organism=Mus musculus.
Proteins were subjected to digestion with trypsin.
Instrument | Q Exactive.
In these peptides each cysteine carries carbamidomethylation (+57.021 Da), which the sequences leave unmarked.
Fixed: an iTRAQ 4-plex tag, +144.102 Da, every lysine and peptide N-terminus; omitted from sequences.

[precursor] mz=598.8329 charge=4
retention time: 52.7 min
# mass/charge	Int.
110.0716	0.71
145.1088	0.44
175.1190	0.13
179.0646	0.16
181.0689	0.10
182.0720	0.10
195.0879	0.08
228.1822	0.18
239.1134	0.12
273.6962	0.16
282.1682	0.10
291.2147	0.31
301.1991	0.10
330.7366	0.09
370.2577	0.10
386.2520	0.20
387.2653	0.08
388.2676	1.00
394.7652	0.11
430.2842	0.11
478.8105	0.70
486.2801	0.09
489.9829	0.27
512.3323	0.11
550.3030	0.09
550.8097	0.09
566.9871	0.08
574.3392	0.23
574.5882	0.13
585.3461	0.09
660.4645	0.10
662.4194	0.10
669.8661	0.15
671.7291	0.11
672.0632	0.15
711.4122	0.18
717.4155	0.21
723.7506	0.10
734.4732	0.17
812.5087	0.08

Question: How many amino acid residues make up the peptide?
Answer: 16 amino acid residues.

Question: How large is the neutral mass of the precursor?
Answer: 2391.302 Da = 4 × (m/z − 1.00728).

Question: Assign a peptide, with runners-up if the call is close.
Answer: HTETVDKGLS[Phospho]PAQKPK
Assignment confidence: 99%

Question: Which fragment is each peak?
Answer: [(291.2147, "y1+"), (388.2676, "y2+"), (660.4645, "y3+"), (330.7366, "y3++"), (394.7652, "y4++"), (430.2842, "y5++"), (478.8105, "y6++"), (282.1682, "b1+"), (550.3030, "b7++"), (370.2577, "y2-H2O+"), (386.2520, "y4-NH3++"), (734.4732, "y10-H3PO4++"), (669.8661, "b10-H3PO4++"), (574.3392, "parent-H3PO4++++"), (110.0716, "immonium H"), (145.1088, "cleaved tag"), (550.8097, "b7++ 13C"), (574.5882, "parent-H3PO4++++ 13C")]

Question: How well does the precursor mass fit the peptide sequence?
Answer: The theoretical value, m/z 598.8325, yields a relative error of +0.6 ppm.

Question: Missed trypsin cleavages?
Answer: Missed after K7; count 1.

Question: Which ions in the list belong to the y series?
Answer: y1, y2, y3, y4, y5 and y6.